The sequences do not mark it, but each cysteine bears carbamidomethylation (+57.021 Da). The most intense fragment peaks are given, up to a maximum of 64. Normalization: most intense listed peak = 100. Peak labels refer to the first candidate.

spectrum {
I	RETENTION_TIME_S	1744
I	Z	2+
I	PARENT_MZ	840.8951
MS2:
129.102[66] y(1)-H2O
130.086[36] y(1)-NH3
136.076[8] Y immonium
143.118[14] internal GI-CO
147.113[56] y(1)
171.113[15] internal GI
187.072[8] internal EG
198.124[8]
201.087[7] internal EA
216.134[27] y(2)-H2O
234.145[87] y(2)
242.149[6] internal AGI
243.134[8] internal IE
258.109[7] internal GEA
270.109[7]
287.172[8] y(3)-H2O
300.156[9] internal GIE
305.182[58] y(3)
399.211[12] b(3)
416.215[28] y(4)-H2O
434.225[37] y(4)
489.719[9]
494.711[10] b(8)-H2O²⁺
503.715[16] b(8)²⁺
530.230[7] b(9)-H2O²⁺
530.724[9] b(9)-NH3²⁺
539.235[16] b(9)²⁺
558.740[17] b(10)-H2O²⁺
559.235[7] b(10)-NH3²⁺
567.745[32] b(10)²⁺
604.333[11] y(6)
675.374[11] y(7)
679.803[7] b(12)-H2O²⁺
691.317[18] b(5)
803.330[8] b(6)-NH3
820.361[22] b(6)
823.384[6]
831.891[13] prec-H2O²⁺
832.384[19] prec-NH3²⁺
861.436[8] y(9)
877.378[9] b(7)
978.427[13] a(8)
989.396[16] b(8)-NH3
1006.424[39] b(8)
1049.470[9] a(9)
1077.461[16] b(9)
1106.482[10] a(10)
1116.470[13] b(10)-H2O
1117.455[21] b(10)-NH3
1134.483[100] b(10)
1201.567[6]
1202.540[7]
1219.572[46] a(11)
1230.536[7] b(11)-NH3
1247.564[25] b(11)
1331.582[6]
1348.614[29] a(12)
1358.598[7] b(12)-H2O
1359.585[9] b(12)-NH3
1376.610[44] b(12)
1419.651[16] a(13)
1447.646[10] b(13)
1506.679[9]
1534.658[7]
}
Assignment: QNRYEEGEAGIEASK
Probability: 0.99
Alternative assignments: -
Error: +0.3 ppm | Intensity explained: 95% | Backbone bonds with an ion: 11 of 14 | Protein: Glutamate mutase epsilon subunit (glmE, Q73KI2) | Position in protein: 101-115 | Neutral mass: 1679.776 Da

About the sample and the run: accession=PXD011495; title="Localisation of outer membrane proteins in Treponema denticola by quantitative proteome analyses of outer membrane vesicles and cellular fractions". Sample organism: Treponema denticola ATCC 35405. Conditions of this sample: strain: ATCC 35405. Proteolytic enzyme: trypsin. Tandem mass spectra were obtained on Q Exactive by means of HCD fragmentation.